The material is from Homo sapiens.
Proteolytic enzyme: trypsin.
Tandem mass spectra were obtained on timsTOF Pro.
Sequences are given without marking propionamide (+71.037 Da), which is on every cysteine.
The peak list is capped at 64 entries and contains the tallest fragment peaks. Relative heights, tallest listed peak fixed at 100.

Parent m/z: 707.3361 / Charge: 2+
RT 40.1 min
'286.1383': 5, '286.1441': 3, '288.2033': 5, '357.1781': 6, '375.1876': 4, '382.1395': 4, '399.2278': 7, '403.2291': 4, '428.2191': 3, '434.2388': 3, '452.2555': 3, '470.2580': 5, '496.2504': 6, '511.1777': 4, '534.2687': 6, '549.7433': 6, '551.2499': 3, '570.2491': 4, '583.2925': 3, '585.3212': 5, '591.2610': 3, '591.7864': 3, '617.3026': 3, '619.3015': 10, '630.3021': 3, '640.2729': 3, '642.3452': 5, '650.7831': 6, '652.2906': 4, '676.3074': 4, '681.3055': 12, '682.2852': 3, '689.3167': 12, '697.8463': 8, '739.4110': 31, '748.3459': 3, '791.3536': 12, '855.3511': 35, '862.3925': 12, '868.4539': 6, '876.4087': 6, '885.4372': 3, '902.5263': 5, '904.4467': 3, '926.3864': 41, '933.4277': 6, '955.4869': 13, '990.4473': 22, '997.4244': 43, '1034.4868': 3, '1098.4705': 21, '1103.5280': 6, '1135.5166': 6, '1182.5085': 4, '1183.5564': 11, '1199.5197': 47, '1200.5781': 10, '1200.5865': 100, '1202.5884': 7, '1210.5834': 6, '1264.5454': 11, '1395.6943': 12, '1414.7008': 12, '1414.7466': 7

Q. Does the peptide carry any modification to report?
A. Yes. Mods: oxidation on M8.

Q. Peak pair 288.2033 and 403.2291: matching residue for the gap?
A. Here the gap is 115.0258, a match for aspartate (D) with its residue mass of 115.0269.

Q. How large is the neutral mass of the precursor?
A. It comes to 1412.658 Da, via (m/z − 1.00728) × 2.

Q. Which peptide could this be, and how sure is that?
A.
#1 ITTTAACM[Oxidation]MDLR (highly likely)

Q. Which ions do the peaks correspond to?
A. y2+ = 288.2033 | internal TTTA = 375.1876 | y3+ = 403.2291 | b5-H2O+ = 470.2580 | y4+ = 534.2687 | y9++ = 549.7433 | y10-H2O++ = 591.2610 | y5-CH4SO+ = 617.3026 | y11++ = 650.7831 | y5+ = 681.3055 | y6-CH4SO+ = 791.3536 | y6+ = 855.3511 | y7-CH4SO+ = 862.3925 | y7+ = 926.3864 | y8-CH4SO+ = 933.4277 | y8+ = 997.4244 | y9+ = 1098.4705 | y10-CH4SO+ = 1135.5166 | y10+ = 1199.5197

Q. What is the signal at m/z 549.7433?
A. m/z 549.7433: y9++, the last 9 residues (TAACMMDLR), charge 2+.

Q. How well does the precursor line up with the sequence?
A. The calculated value is m/z 707.3304, and the resulting error is +8.1 ppm.

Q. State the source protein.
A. Gamma-aminobutyric acid receptor subunit beta-1 (GABRB1, P18505), residues 155 to 166 (other genes whose proteins hold it: 2).